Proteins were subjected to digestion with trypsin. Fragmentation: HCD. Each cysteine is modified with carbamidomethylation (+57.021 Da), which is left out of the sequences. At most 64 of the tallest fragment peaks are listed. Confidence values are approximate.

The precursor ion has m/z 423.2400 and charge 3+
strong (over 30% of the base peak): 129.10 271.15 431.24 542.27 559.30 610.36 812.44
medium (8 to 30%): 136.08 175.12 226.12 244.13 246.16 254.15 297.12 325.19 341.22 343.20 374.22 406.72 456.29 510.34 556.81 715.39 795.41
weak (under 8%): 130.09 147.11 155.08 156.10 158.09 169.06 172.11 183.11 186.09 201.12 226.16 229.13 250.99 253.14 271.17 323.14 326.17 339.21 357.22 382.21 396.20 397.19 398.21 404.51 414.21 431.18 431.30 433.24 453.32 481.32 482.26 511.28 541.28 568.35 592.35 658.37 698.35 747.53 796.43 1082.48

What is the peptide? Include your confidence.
{"LDKVPGVQGQAR": "probable"}

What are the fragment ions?
y1	175.12
y2	246.16
y3	374.22
y4	431.24
y5	559.30
y6	658.37
y7	715.39
y8	812.44
y8²⁺	406.72
b3	357.22
b4	456.29
b6	610.36
y1-NH3	158.09
y2-NH3	229.13
y4-NH3	414.21
y5-NH3	542.27
y8-NH3	795.41
y8-NH3²⁺	398.21
b3-H2O	339.21
b6-H2O	592.35
a2	201.12
int PG	155.08
int QG	186.09
int DK	244.13
int VPG	254.15
int DKV	343.20

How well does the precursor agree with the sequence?
Calculated m/z 423.2421 implies an error of -4.9 ppm.

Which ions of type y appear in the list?
y1, y2, y3, y4, y5, y6, y7 and y8.

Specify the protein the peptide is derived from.
Coiled-coil domain-containing protein 74A (CCDC74A, Q96AQ1), residues 217 to 228; the same sequence is also encoded elsewhere (other genes: 1).

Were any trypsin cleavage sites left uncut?
Uncut after K3; total 1.